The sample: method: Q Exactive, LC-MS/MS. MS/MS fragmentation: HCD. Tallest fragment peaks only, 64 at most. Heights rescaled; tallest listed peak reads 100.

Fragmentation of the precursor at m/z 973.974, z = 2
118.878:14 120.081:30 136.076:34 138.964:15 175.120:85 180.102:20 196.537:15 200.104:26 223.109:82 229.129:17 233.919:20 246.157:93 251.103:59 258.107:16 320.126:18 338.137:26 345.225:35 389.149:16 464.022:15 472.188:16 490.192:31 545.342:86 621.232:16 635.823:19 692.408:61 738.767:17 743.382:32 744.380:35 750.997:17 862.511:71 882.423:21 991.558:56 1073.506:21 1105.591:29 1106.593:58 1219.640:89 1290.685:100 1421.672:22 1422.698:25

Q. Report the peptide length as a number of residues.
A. A total of 18 residues.

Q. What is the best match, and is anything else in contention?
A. SYSSTMANNEGLFSLVAR
Conf.: 99%

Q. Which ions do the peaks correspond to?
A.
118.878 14 unknown
120.081 30 imm. F
136.076 34 imm. Y
138.964 15 unknown
175.120 85 y1
180.102 20 unknown
196.537 15 unknown
200.104 26 unknown
223.109 82 a2
229.129 17 y2-17
233.919 20 unknown
246.157 93 y2
251.103 59 b2
258.107 16 unknown
320.126 18 b3-18
338.137 26 b3
345.225 35 y3
389.149 16 unknown
464.022 15 unknown
472.188 16 unknown
490.192 31 unknown
545.342 86 y5
621.232 16 unknown
635.823 19 unknown
692.408 61 y6
738.767 17 unknown
743.382 32 unknown
744.380 35 unknown
750.997 17 unknown
862.511 71 y8
882.423 21 unknown
991.558 56 y9
1073.506 21 unknown
1105.591 29 y10
1106.593 58 unknown
1219.640 89 y11
1290.685 100 y12
1421.672 22 unknown
1422.698 25 unknown

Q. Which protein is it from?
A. Nicotinamide N-methyltransferase (NNMT, P40261), residues 241 to 258.